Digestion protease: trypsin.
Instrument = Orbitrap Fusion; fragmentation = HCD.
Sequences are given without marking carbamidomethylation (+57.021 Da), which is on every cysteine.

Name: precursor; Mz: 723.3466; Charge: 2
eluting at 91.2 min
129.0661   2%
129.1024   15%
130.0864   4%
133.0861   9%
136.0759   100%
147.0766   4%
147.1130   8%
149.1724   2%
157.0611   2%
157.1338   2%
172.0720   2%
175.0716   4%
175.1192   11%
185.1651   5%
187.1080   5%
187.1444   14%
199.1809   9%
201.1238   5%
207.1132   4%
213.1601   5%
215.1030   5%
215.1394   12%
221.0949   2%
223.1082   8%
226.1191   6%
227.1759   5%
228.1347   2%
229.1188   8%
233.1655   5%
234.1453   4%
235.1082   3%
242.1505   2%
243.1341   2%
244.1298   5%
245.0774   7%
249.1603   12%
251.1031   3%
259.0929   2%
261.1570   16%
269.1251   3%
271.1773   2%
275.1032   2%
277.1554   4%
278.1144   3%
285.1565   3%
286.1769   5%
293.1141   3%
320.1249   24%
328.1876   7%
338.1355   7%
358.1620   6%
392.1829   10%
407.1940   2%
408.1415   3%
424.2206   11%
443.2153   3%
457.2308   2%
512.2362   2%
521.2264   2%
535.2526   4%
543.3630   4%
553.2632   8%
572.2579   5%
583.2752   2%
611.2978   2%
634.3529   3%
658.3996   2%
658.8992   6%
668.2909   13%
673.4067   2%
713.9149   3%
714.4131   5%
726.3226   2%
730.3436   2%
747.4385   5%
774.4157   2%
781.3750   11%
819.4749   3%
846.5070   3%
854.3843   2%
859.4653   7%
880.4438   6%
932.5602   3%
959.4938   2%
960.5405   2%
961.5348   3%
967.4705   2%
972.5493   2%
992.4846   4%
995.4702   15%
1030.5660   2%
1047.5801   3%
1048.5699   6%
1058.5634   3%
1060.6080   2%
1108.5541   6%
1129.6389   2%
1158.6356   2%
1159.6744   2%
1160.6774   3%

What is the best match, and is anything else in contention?
SSYLDVIDEYNK
Posterior probability: 99%

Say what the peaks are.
{"y1": 147.11, "y2": 261.16, "y3": 424.22, "y4": 553.26, "y5": 668.29, "y6": 781.38, "y7": 880.44, "y8": 995.47, "y9": 1108.55, "b2": 175.07, "b3": 338.14, "y1-H2O": 129.10, "y1-NH3": 130.09, "y2-NH3": 244.13, "y3-NH3": 407.19, "y4-H2O": 535.25, "b2-H2O": 157.06, "b3-H2O": 320.12, "a2": 147.08, "internal VI-CO": 185.17, "internal DV-CO": 187.11, "internal LD-CO": 201.12, "internal VI": 213.16, "internal DV": 215.10, "internal SY-CO": 223.11, "internal LD": 229.12, "internal DE": 245.08, "internal YL-CO": 249.16, "internal SY": 251.10, "internal EY-H2O": 275.10, "internal YL": 277.16, "internal YN": 278.11, "internal EY": 293.11, "internal LDV": 328.19, "internal IDE": 358.16, "internal YLD": 392.18, "internal DEY": 408.14, "internal DVID": 443.22, "internal VIDE": 457.23, "internal IDEY": 521.23, "immonium Y": 136.08}

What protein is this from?
TolC family protein (HMPREF0397_1344, D5RDQ9), residues 400 to 411.